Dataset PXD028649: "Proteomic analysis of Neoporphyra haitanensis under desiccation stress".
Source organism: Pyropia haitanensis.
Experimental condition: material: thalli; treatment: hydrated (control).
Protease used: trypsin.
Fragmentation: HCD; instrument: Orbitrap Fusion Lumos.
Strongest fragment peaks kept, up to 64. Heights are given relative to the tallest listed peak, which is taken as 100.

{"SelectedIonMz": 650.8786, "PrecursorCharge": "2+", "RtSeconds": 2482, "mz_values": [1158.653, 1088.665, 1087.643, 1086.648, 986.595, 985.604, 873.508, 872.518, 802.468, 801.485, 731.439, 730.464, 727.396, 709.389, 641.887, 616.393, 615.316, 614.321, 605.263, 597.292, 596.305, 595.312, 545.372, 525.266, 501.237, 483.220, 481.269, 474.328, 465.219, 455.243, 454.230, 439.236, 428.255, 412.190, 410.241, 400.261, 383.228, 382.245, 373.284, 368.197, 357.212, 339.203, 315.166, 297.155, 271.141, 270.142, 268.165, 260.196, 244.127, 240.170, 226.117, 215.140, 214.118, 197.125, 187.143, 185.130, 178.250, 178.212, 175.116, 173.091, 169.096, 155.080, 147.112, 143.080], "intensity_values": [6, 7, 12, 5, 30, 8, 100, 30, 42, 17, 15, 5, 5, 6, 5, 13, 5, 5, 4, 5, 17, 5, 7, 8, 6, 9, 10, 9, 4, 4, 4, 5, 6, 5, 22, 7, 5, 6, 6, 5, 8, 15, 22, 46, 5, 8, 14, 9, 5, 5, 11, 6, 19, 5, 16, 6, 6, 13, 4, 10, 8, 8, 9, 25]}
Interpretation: AAATIAAN(+0.98)AATIIK
Confidence: secure, 99%
Mods: deamidation on N8
Elemental formula: C57H101N15O19
Mass error: +2.2 ppm
Neutral mass: 1299.743 Da
Order taken from the database: none
Peak assignments: 143.080 (b2); 147.112 (y1); 155.080 (int. AT-H2O); 173.091 (int. AT); 185.130 (int. IA); 187.143 (int. TI-CO); 214.118 (b3); 215.140 (int. TI); 226.117 (int. AAT-H2O); 244.127 (int. AAT); 260.196 (y2); 297.155 (b4-H2O); 315.166 (b4); 357.212 (y7-H2O^2); 373.284 (y3); 410.241 (b5-H2O); 428.255 (b5); 474.328 (y4); 481.269 (b6-H2O); 545.372 (y5); 616.393 (y6); 731.439 (y7); 802.468 (y8); 873.508 (y9); 986.595 (y10); 1087.643 (y11); 1158.653 (y12)